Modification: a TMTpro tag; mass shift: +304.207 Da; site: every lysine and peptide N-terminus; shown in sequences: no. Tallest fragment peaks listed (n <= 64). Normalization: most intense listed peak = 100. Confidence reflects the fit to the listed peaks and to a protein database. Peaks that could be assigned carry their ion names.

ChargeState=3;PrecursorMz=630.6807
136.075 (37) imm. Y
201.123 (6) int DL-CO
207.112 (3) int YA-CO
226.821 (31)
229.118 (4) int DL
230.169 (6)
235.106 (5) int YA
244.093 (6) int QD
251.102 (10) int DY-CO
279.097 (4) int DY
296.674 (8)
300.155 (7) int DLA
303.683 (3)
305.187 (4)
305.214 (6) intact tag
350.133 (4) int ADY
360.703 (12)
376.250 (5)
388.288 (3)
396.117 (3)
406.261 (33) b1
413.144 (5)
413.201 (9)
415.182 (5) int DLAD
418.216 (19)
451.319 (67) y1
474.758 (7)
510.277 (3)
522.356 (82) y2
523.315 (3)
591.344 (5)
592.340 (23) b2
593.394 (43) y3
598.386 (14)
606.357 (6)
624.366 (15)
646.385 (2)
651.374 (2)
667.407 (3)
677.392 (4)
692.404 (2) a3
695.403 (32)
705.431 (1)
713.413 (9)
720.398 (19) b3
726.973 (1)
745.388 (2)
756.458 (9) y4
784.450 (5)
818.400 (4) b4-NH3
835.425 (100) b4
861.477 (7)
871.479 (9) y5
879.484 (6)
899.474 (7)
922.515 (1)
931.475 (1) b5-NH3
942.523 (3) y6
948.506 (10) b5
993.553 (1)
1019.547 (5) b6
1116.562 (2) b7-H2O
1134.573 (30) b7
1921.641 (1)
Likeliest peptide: TWQDLADYAAK, 0.99
Elemental formula: C74[13C]14H134N16[15N]4O25
Monoisotopic mass: 1889.0180 Da
Error: +1.2 ppm
Measured neutral mass: 1889.020 Da
Residues whose order the peaks leave open: none

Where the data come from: The digest was prepared with trypsin. The measurements were made on Orbitrap Fusion Lumos.